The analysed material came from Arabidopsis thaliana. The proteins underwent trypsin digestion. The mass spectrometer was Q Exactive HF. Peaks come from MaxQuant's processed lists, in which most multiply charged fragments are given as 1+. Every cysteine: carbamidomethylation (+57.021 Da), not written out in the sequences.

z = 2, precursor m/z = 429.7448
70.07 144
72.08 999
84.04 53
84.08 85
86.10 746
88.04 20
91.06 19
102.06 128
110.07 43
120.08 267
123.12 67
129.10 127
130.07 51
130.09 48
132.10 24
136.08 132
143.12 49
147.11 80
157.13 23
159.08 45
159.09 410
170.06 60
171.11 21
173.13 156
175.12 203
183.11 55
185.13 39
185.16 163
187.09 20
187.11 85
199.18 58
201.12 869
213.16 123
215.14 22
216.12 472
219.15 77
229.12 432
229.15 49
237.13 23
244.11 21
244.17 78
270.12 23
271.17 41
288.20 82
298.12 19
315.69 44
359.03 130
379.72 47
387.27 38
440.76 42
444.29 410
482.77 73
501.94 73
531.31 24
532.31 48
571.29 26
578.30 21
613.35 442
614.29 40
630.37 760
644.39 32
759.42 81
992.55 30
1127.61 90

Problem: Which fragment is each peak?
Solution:
mz,ion
72.08,immonium V
201.12,a2
630.37,y5
86.10,immonium L/I
613.35,y5-NH3
229.12,b2
159.09,immonium W
444.29,y4
175.12,y1
185.16,internal-VI-CO
102.06,immonium E
213.16,internal-VI
288.20,y2
759.42,y6
84.04,immonium E-H2O
315.69,y5(2+)
387.27,y3
571.29,b5
244.11,internal-WG

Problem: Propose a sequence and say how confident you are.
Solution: {"VEWGVIR": "99%"}

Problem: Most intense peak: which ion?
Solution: Peak at m/z 72.08, assigned immonium V: the immonium ion of valine.